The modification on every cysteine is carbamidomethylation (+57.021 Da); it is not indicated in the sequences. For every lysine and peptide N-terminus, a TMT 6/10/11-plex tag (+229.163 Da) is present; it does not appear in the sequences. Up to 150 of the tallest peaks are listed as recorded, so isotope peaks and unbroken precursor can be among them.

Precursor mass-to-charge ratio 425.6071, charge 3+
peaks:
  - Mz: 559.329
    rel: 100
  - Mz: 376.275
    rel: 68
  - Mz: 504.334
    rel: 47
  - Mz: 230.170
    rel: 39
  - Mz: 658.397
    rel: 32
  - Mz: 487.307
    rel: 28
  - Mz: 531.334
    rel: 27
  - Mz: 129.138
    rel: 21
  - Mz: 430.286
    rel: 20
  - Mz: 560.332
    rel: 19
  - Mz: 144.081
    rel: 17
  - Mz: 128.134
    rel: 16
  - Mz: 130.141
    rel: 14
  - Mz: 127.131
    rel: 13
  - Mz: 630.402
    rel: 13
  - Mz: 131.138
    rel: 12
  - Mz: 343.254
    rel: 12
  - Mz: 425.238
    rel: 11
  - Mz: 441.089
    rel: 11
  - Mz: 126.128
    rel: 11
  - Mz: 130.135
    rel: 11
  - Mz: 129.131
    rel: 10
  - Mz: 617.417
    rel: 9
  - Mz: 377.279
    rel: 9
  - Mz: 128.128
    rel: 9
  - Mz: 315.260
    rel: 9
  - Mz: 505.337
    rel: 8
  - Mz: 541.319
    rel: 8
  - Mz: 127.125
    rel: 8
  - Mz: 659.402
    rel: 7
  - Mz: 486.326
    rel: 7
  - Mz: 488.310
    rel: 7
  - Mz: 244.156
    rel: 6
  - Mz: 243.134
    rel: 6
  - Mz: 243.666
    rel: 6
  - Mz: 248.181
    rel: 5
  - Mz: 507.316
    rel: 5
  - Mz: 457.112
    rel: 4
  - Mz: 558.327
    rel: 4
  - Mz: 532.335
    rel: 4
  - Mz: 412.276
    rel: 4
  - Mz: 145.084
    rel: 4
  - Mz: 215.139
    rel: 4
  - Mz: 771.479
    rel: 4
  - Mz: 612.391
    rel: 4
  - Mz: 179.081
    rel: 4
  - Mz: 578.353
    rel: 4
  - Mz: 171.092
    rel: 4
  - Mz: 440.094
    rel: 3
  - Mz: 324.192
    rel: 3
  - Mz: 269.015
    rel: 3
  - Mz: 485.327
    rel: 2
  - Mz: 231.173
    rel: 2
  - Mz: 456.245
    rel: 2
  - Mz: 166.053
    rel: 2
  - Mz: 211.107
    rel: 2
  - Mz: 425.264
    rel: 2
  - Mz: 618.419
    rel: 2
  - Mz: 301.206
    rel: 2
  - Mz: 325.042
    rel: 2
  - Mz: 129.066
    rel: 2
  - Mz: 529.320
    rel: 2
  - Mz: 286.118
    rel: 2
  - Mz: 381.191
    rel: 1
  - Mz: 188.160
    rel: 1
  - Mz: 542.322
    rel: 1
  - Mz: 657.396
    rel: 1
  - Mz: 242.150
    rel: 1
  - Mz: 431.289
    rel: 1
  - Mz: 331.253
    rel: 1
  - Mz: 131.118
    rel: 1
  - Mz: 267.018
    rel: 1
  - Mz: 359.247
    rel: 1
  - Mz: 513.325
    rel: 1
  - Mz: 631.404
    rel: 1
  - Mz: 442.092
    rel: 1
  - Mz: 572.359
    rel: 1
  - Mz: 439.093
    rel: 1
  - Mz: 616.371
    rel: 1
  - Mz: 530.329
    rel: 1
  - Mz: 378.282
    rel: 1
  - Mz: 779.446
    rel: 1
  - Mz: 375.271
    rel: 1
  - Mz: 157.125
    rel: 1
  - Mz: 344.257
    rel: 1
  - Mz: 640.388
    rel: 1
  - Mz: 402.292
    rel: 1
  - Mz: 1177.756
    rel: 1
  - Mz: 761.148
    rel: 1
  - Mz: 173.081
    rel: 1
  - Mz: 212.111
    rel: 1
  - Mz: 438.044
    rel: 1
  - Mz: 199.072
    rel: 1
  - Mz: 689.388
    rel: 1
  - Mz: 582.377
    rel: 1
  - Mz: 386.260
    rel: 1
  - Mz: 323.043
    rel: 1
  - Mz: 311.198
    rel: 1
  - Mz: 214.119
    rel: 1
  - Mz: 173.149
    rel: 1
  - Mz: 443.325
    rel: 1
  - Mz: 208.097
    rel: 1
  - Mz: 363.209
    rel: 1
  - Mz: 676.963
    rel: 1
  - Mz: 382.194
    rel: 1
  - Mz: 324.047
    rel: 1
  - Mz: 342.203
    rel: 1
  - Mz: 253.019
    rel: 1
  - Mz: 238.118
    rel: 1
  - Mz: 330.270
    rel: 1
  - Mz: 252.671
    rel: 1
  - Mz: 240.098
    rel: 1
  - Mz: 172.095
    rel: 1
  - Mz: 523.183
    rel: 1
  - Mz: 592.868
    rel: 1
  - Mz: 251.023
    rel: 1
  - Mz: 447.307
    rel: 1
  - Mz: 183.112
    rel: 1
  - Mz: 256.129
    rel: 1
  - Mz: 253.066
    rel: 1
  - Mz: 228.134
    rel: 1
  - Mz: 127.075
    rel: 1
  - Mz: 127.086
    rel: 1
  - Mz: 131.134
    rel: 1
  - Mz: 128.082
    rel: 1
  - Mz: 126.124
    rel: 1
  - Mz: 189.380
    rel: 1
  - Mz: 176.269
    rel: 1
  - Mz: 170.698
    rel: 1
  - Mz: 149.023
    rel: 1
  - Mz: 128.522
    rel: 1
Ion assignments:
y1 +K	376.275
y2 +Q	504.334
y2++	252.671
y3 +L	617.417
b1 +I	343.254
b2 +S	430.286
b3 +E	559.329
b4 +V	658.397
b5 +L	771.479
y1-NH3	359.247
y2-H2O	486.326
y2-NH3	487.307
y2-NH3++	244.156
b2-H2O	412.276
b3-H2O	541.319
b4-H2O	640.388
a1	315.260
a2	402.292
a3	531.334
a4	630.402
internal LQ	242.150
internal EVL-H2O	324.192
internal EVL	342.203
tag ion	230.170
reporter ion	126.124
reporter ion	126.128
reporter ion	127.125
reporter ion	127.131
reporter ion	128.128
reporter ion	128.134
reporter ion	129.131
reporter ion	129.138
reporter ion	130.135
reporter ion	130.141
reporter ion	131.134
reporter ion	131.138
tag ion isotope	231.173
b1 isotope	344.257
y1 isotope	377.279
y1 2nd isotope	378.282
b2 isotope	431.289
y2-NH3 isotope	488.310
y2 isotope	505.337
a3 isotope	532.335
b3-H2O isotope	542.322
b3 isotope	560.332
y3 isotope	618.419
a4 isotope	631.404
b4 isotope	659.402
Assignment: ISEVLQK (prob. 0.98)
PTMs: only the fixed ones; Monoisotopic mass: 1273.8011 Da; Precursor error: -1.3 ppm; Cleavages seen: 6 of 6; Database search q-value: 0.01; Species: Homo sapiens; Observed mass: 1273.799 Da; Stretches of unproven order: none

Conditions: The sample is from Homo sapiens. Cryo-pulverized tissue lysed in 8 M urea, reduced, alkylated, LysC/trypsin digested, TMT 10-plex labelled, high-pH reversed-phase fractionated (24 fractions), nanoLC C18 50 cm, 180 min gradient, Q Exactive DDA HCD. Sample details: material: lung tissue; clinical group: never-smoker lung adenocarcinoma without EGFR or ALK alteration; extract: tryptic peptides, high-pH reversed-phase fraction, global proteome; fraction: 15. The peptides come from proteins digested with trypsin. The fragmentation method was HCD, and the measurements were made on Q Exactive.